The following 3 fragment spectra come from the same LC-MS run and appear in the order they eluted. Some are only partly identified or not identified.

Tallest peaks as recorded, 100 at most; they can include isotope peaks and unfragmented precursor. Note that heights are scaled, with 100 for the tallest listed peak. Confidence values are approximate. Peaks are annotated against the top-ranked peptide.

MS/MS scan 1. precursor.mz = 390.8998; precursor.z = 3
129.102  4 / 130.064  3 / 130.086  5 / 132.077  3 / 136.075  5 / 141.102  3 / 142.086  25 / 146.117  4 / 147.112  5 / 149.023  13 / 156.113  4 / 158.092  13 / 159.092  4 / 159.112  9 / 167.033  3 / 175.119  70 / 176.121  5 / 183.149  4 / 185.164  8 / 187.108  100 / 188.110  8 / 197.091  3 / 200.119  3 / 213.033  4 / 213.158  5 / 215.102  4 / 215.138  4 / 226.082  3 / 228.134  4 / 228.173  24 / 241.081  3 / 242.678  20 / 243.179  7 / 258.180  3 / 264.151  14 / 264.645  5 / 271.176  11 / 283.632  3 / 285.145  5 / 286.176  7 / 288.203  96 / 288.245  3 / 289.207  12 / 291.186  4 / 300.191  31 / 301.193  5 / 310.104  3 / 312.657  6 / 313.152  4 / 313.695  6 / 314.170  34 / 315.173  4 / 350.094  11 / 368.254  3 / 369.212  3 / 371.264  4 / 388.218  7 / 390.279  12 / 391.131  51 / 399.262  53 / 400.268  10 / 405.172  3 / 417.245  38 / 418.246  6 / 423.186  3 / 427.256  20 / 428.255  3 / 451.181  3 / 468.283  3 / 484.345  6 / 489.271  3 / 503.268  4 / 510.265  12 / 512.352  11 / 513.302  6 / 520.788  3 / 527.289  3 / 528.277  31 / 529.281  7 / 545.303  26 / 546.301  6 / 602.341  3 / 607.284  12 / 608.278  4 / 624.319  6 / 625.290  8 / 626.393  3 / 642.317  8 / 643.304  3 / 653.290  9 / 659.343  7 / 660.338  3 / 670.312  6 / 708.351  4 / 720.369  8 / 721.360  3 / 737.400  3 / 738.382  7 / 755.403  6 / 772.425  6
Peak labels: b2-NH3(2+) 142.086 | y1-NH3 158.092 | y1 175.119 | y1 13C 176.121 | internal VL-CO 185.164 | y3-H2O(2+) 200.119 | internal VL 213.158 | internal LN 228.134 | internal K(+58.01)V-CO 258.180 | y4-H2O(2+) 264.151 | y4-NH3(2+) 264.645 | y2-NH3 271.176 | internal K(+58.01)V 286.176 | y2 288.203 | y2 13C 289.207 | b2 300.191 | b2 13C 301.193 | b5(2+) 313.695 | b6-NH3(2+) 369.212 | a3 371.264 | b3 399.262 | b3 13C 400.268 | y3 417.245 | y3 13C 418.246 | y7-H2O(2+) 427.256 | a4 484.345 | b4 512.352 | internal K(+58.01)VLN 513.302 | y8-NH3(2+) 520.788 | y4-H2O 527.289 | y4-NH3 528.277 | y4-NH3 13C 529.281 | y4 545.303 | b5 626.393 | y5-NH3 642.317 | y5 659.343 | y6-NH3 755.403 | y6 772.425
Suggested sequence: IK(+58.01)VLNQELR
Reliability: 0.75
Other contenders: another sequence or form, 0.25

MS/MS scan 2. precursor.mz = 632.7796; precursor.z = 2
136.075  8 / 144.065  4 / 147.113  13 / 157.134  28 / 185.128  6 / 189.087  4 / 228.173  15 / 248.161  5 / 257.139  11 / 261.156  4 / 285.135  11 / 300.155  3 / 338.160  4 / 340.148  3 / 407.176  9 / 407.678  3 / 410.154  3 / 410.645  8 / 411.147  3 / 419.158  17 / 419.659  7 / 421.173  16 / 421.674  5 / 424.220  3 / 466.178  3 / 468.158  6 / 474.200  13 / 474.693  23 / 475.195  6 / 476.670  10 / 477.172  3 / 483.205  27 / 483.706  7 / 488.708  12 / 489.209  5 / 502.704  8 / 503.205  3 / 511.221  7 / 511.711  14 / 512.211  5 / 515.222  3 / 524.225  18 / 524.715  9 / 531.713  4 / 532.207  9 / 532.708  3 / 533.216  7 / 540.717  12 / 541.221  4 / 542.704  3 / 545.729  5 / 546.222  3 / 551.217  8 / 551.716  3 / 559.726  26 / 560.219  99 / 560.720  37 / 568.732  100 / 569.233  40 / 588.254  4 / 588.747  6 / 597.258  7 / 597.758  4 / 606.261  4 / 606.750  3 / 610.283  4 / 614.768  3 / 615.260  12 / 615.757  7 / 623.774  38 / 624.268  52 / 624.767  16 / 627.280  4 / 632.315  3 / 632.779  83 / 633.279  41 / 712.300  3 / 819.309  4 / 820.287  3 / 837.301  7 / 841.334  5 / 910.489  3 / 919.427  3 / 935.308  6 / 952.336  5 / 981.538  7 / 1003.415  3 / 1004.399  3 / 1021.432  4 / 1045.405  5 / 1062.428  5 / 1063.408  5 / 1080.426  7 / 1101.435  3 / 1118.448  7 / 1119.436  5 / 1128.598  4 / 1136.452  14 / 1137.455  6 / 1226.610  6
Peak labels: no assignments
Suggested sequence: unassigned

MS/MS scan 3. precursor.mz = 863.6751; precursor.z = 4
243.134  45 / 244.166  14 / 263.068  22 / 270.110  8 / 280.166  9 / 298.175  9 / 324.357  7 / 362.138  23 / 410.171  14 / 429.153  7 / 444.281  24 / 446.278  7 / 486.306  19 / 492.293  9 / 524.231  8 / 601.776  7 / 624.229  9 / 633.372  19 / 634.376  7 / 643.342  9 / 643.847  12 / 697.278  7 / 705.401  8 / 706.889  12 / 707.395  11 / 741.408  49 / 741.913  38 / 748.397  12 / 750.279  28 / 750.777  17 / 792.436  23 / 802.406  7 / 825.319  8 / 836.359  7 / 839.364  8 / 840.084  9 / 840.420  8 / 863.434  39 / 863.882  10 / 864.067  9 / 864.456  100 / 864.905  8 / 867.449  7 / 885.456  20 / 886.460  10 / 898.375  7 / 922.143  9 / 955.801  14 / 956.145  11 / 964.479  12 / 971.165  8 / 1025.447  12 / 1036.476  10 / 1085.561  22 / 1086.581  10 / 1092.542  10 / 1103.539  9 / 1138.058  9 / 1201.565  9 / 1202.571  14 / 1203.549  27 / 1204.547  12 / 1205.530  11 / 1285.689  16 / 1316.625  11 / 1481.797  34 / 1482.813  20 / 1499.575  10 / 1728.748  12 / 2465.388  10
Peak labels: b2 243.134 | internal PVT-H2O 280.166 | internal PVT 298.175 | y4 486.306 | y5 633.372 | y5 13C 634.376 | y11(2+) 643.342 | y11(2+) 13C 643.847 | y13(2+) 741.408 | y13(2+) 13C 741.913 | y6 748.397 | y7-H2O 867.449 | y7 885.456 | y7 13C 886.460 | b19-H2O(2+) 1025.447 | y11 1285.689 | y13 1481.797 | y13 13C 1482.813
Suggested sequence: LESEETM(+15.99)VLEAHDAQGDVPVTVTVHDFPGK(+57.02)K
Reliability: 0.35
Other contenders: another sequence or form, 0.65

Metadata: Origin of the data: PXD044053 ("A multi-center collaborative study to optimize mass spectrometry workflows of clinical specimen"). The specimen is from Homo sapiens. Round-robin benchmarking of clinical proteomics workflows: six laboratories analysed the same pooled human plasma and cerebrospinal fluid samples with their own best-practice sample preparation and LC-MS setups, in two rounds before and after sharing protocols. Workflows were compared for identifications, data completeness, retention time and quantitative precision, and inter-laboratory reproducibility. Protease: trypsin. Frag. method: HCD.